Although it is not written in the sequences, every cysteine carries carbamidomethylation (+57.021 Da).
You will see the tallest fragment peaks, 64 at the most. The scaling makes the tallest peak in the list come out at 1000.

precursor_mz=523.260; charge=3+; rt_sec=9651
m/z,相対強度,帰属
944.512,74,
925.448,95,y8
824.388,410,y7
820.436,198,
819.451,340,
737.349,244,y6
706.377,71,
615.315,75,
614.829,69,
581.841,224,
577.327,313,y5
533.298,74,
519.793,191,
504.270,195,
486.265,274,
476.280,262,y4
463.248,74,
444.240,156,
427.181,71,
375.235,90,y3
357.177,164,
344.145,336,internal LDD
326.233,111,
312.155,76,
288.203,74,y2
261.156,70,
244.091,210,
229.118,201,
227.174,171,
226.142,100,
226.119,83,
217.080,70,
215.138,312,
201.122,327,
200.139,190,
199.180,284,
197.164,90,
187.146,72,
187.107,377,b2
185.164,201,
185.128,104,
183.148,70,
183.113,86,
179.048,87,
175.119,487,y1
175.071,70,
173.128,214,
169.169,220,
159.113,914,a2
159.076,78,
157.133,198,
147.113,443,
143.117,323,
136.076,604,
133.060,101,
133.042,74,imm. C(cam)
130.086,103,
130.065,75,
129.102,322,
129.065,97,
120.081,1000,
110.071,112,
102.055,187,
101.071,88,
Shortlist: {"SVLDDLTSCTTSLR": "secure"}
Bonds covered: 9 of 13
Species: Homo sapiens

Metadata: The sample originates from Homo sapiens. Sample details: material: colorectal tissue, microdissected cells (FFPE); clinical group: cancer. Enzyme used for proteolysis: trypsin. Fragmentation was carried out by HCD.